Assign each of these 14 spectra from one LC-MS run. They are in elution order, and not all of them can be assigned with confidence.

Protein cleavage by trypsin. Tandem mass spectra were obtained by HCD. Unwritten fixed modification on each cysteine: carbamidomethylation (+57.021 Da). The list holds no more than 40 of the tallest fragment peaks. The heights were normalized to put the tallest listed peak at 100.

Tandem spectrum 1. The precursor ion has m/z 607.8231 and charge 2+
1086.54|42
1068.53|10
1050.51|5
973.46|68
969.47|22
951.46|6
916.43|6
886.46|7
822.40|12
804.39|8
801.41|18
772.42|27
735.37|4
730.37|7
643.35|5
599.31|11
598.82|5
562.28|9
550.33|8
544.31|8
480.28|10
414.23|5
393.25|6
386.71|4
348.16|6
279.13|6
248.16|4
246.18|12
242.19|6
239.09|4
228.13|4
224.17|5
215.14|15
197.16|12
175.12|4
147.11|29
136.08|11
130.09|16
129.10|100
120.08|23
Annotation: 129.10 = y1-H2O, 147.11 = y1, 120.08 = imm. F, 130.09 = y1-NH3, 136.08 = imm. Y, 242.19 = b2, 414.23 = b4, 224.17 = b2-H2O, 1050.51 = b10-NH3, 735.37 = b7
Peptide matches: {"KLGDASYNFAK selected as M+1": "70%", "something unlisted": "30%"}

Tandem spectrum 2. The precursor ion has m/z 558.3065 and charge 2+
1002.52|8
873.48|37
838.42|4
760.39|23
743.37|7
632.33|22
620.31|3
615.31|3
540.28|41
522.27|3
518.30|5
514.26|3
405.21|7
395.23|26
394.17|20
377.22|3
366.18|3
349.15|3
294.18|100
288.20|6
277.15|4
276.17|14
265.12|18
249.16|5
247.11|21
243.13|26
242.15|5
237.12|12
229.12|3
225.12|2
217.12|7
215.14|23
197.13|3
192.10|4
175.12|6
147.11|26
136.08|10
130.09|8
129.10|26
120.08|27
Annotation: 873.48 = y7, 243.13 = b2, 215.14 = a2, 760.39 = y6, 632.33 = y5, 1002.52 = y8, 743.37 = y6-NH3, 288.20 = y2, 175.12 = y1, 518.30 = y4, 615.31 = y5-NH3, 225.12 = b2-H2O
Peptide matches: {"LELQNTELR": "99%"}

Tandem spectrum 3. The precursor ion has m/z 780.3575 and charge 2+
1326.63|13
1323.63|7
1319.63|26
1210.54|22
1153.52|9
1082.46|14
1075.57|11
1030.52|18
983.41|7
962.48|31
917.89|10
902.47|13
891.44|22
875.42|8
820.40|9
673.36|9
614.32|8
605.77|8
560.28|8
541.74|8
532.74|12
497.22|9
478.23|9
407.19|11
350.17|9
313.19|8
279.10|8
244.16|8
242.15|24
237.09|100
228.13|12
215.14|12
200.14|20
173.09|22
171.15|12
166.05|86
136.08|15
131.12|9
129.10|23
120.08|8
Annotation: 237.09 = y2, 242.15 = int. AGL, 1210.54 = b11, 200.14 = a2, 136.08 = imm. Y, 532.74 = b9-H2O 2+, 228.13 = b2, 478.23 = y5, 497.22 = b8-H2O 2+, 1153.52 = b10, 350.17 = y3, 614.32 = b5, 541.74 = b9 2+, 313.19 = int. AAGL, 605.77 = b11 2+, 1323.63 = b12
Peptide matches: {"NIKEEYM[Oxidation]SAAGLSM": "85%", "something unlisted": "15%"}

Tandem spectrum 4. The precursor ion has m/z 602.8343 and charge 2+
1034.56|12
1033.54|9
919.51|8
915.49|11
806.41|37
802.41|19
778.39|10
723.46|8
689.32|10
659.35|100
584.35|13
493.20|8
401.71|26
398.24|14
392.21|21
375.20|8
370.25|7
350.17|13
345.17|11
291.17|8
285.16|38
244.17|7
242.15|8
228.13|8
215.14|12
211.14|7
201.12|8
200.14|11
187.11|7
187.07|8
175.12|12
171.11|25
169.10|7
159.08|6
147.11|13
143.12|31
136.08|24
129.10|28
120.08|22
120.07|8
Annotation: 659.35 = y7, 285.16 = b3, 806.41 = y8, 143.12 = a2, 171.11 = b2, 120.08 = imm. F, 398.24 = b4, 175.12 = y1, 1034.56 = y10 M+1, 200.14 = int. NL-CO, 1033.54 = y10, 228.13 = int. NL, 375.20 = int. NLF, 919.51 = y9, 169.10 = int. PA, 159.08 = int. GT
Peptide matches: {"AVNLFPAGTASR selected as M+1": "80%", "something unlisted": "20%"}

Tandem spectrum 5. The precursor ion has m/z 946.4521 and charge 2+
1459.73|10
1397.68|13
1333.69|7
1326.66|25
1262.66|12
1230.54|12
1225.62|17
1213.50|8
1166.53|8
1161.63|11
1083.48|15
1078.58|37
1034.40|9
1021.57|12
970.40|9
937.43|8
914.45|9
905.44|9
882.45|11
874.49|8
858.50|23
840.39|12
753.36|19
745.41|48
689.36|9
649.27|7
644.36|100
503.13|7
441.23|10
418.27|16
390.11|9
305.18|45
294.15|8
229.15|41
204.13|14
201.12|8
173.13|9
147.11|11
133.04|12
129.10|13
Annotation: 644.36 = y6, 745.41 = y7, 305.18 = y3, 1078.58 = y10, 1326.66 = y12, 1225.62 = y11, 418.27 = y4, 1083.48 = b10-CH4SO, 204.13 = y2, 129.10 = y1-H2O, 1262.66 = y12-CH4SO, 1021.57 = y9, 147.11 = y1, 970.40 = b9-CH4SO, 1034.40 = b9, 914.45 = precursor-CH4SO 2+, 173.13 = a2, 201.12 = b2, 937.43 = precursor-H2O 2+, 649.27 = b6-H2O
Peptide matches: {"ISMM[Dioxidation]ATM[Oxidation]GYITPEITGK": "70%", "ISM[Dioxidation]MATM[Oxidation]GYITPEITGK": "20%"}

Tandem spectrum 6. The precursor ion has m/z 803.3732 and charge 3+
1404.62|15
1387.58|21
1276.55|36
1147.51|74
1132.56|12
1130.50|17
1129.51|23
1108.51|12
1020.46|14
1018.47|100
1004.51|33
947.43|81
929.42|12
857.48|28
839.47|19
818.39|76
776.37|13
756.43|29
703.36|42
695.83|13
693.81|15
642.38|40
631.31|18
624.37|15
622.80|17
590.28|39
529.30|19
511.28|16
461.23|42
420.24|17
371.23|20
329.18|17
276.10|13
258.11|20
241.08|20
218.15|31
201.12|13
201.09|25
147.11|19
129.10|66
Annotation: 642.38 = b6, 756.43 = b7, 857.48 = b8, 371.23 = b3, 839.47 = b8-H2O, 529.30 = b5, 420.24 = b8-H2O 2+, 329.18 = int. TIN, 624.37 = b6-H2O
Peptide matches: {"KLEGTINTMQEEAEDVENEAR selected as M+2": "30%", "KLEGTINTMQEEAEDVEN[Deamidated]EAR selected as M+1": "30%", "KLEGTINTMQ[Deamidated]EEAEDVENEAR selected as M+1": "15%", "something unlisted": "25%"}

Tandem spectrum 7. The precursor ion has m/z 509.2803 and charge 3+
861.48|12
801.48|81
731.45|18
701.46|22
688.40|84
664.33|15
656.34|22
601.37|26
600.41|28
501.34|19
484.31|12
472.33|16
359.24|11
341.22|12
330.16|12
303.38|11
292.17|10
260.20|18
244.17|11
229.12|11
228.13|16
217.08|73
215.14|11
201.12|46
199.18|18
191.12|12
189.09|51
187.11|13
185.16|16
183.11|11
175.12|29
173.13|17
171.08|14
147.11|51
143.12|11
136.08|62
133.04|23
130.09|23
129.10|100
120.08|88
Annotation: 129.10 = y1-H2O, 136.08 = imm. Y, 147.11 = y1, 600.41 = y5, 130.09 = y1-NH3, 133.04 = imm. C(cam), 701.46 = y6, 501.34 = y4, 260.20 = y2, 664.33 = b6, 341.22 = int. VQI, 484.31 = y4-NH3, 861.48 = y7, 292.17 = b2
Peptide matches: {"YKGSIDCTVQILK selected as M+1": "90%"}

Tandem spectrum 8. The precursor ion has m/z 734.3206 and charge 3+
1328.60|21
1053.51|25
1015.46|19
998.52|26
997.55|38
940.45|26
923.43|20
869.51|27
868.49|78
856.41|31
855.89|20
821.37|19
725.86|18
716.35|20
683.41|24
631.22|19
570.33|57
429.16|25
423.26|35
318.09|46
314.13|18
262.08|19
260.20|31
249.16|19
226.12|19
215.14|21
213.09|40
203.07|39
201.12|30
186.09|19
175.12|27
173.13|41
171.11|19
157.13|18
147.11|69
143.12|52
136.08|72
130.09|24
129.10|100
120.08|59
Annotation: 129.10 = y1-H2O, 868.49 = y7, 136.08 = imm. Y, 147.11 = y1, 120.08 = imm. F, 570.33 = y4, 318.09 = b3, 213.09 = int. DP, 203.07 = b2, 997.55 = y8, 423.26 = y3, 260.20 = y2, 429.16 = int. DPDT, 130.09 = y1-NH3, 683.41 = y5, 186.09 = int. GQ, 631.22 = b6, 314.13 = int. PDT
Peptide matches: {"SDDPDTDQSN[Deamidated]GAEGQIFYLK": "85%", "something unlisted": "15%"}

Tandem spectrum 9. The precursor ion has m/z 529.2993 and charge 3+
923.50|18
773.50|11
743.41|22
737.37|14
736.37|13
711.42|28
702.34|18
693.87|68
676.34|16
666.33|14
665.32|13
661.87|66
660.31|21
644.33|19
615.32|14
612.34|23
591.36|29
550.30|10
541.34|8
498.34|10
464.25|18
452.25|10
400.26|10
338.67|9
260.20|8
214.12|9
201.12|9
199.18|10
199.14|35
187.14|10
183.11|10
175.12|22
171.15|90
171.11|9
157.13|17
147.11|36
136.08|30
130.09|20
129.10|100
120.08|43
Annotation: 129.10 = y1-H2O, 171.15 = a2, 693.87 = y12 2+, 661.87 = y12-CH4SO 2+, 147.11 = y1, 199.14 = b2, 612.34 = y11-CH4SO 2+, 743.41 = y13 2+, 130.09 = y1-NH3, 644.33 = y11 2+, 464.25 = y4, 400.26 = y4-CH4SO, 338.67 = y6 2+, 260.20 = y2
Peptide matches: {"VVVNLRDLPDGM[Oxidation]IK selected as M+1": "99%"}

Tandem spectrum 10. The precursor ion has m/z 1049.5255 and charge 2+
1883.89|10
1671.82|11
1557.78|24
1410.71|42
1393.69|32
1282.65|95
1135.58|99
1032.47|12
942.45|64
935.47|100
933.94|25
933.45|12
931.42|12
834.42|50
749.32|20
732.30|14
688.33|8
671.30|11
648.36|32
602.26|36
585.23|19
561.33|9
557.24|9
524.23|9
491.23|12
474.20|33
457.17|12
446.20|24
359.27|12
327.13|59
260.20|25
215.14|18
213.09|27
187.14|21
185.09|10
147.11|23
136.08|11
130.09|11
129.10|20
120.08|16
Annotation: 935.47 = y9, 1135.58 = y11, 1282.65 = y12, 942.45 = y17 2+, 327.13 = int. PDN, 834.42 = y8, 1410.71 = y13, 602.26 = int. PDNFQ, 474.20 = int. PDNF, 1393.69 = y13-NH3, 648.36 = y6, 213.09 = int. PD, 260.20 = y2, 933.94 = y17-NH3 2+, 1557.78 = y14, 147.11 = y1, 187.14 = a2, 129.10 = y1-H2O, 749.32 = int. PDNFQF, 215.14 = b2, 120.08 = imm. F, 359.27 = y3, 1032.47 = b9-H2O, 933.45 = y17-H2O 2+, 130.09 = y1-NH3, 671.30 = b6-NH3, 1671.82 = y15, 185.09 = int. PD-CO, 1883.89 = y17, 524.23 = b5-NH3, 688.33 = b6
Peptide matches: {"LTPDNFQFSITGESSDVLK": "75%", "something unlisted": "25%"}

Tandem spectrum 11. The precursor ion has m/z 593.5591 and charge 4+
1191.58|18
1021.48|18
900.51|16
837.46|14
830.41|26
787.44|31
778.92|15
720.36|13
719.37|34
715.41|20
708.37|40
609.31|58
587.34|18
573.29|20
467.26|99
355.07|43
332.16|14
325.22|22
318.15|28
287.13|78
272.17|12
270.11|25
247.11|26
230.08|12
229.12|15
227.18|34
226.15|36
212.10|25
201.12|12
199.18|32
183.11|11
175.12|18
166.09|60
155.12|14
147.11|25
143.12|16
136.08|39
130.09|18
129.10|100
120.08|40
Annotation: 129.10 = y1-H2O, 467.26 = y8 2+, 609.31 = y5, 708.37 = y6, 136.08 = imm. Y, 318.15 = b3, 247.11 = b2, 147.11 = y1, 325.22 = int. PKV, 130.09 = y1-NH3, 332.16 = int. PAY, 183.11 = b2-CH4SO
Peptide matches: {"VM[Oxidation]AVYDAVKDITDPKVPAYMK selected as M+1": "90%"}

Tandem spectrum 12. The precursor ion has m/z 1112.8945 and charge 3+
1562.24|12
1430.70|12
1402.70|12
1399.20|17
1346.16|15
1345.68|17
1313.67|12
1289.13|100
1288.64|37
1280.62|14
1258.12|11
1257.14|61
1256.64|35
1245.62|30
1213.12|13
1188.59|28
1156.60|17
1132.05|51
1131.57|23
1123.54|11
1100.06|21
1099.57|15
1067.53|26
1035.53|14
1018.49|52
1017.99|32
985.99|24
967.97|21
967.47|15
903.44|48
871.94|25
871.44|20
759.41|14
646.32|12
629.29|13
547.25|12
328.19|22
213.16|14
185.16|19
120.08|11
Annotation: 1289.13 = y25 2+, 1018.49 = y20 2+ M+1, 1132.05 = y22 2+, 903.44 = y18 2+, 1017.99 = y20 2+, 1245.62 = y24 2+, 1188.59 = y23 2+, 1067.53 = y21 2+, 871.94 = y18-CH4SO 2+ M+1, 985.99 = y20-CH4SO 2+, 328.19 = b3, 1100.06 = y22-CH4SO 2+, 967.97 = y19 2+ M+1, 871.44 = y18-CH4SO 2+, 185.16 = a2, 1345.68 = y26 2+, 967.47 = y19 2+, 213.16 = b2, 759.41 = b7, 1280.62 = y25-NH3 2+, 1035.53 = y21-CH4SO 2+, 629.29 = b6-NH3, 1562.24 = y30 2+, 1313.67 = y26-CH4SO 2+, 646.32 = b6, 1123.54 = y22-NH3 2+, 120.08 = imm. F
Peptide matches: {"VLDFGNISNLQ[Deamidated]VTQPLNATQSFRPGGGSGGM[Oxidation]R selected as M+1": "80%", "VLDFGNISN[Deamidated]LQVTQPLNATQSFRPGGGSGGM[Oxidation]R selected as M+1": "5%", "something unlisted": "15%"}

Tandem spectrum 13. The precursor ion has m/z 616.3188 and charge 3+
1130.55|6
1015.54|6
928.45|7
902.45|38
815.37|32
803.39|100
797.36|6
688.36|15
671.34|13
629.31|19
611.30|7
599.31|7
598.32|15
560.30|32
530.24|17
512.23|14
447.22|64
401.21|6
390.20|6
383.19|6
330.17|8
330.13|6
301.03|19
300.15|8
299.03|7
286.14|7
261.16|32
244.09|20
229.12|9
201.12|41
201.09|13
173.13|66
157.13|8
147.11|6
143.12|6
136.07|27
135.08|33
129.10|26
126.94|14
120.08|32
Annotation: 173.13 = a2, 447.22 = y5, 201.12 = b2, 560.30 = y6, 261.16 = y3, 129.10 = y1-H2O, 244.09 = int. GEG, 530.24 = b5, 688.36 = y7, 512.23 = b5-H2O, 671.34 = y7-NH3, 201.09 = int. EA, 300.15 = int. LGE, 330.17 = b3, 330.13 = int. EAE, 147.11 = y1, 401.21 = b4, 383.19 = b4-H2O, 1130.55 = y11, 390.20 = y4
Peptide matches: {"SLEAEIAELAEQLGEGGK selected as M+3": "99%"}

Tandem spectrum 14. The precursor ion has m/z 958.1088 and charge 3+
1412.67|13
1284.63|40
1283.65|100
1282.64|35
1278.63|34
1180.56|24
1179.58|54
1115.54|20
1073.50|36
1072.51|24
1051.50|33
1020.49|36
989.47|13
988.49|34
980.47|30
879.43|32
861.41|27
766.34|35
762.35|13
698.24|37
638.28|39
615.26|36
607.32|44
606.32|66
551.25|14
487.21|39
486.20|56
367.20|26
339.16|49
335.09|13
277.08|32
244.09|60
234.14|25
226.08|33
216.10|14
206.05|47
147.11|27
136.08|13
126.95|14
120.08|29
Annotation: 1283.65 = y12 M+1, 606.32 = y6, 339.16 = b4, 1073.50 = y10 M+1, 1282.64 = y12, 1051.50 = y20 2+, 120.08 = imm. F, 147.11 = y1, 234.14 = y2, 1072.51 = y10, 1180.56 = b12-H2O
Peptide matches: {"GPSPAFDPSTQIGAM[Oxidation]DPLGFFDPAGFSK selected as M+2": "55%", "GPSPAFDPSTQ[Deamidated]IGAM[Oxidation]DPLGFFDPAGFSK selected as M+1": "25%", "something unlisted": "20%"}